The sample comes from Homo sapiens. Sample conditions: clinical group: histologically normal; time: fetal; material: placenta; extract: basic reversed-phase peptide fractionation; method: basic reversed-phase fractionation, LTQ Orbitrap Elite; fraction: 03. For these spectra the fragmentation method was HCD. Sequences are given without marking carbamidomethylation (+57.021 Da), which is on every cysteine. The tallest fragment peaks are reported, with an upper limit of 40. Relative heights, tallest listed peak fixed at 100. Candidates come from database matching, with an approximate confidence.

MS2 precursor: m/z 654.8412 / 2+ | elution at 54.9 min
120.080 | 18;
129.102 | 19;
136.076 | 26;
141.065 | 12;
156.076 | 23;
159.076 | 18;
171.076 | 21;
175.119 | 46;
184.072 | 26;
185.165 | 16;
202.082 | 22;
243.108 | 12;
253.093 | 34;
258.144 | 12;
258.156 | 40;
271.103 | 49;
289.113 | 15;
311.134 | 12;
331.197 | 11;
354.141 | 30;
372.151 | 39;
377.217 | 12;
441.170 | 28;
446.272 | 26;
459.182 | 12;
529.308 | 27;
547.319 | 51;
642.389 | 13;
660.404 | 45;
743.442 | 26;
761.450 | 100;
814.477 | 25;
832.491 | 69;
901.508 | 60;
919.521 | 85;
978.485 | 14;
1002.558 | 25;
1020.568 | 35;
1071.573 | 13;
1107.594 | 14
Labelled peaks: {"175.12": "y1", "446.27": "y4", "547.32": "y5", "660.40": "y6", "761.45": "y7", "832.49": "y8", "919.52": "y9", "1020.57": "y10", "1107.59": "y11", "202.08": "b2", "289.11": "b3", "258.16": "y2-H2O", "529.31": "y5-H2O", "642.39": "y6-H2O", "743.44": "y7-H2O", "814.48": "y8-H2O", "901.51": "y9-H2O", "1002.56": "y10-H2O", "184.07": "b2-H2O", "271.10": "b3-H2O", "372.15": "b4-H2O", "459.18": "b5-H2O", "141.07": "int. SA-H2O", "159.08": "int. SA"}
First choice: [Carbamyl]-GTSTSATLTGLTR
Probability: 0.99
Mods: carbamylation on the N-terminus; Theoretical neutral mass: 1307.6681 Da; Precursor error: -0.2 ppm; From protein: Fibronectin (FN1, P02751); Residues: 2243-2255; Residues whose order the peaks leave open: G1-T2, G10-T12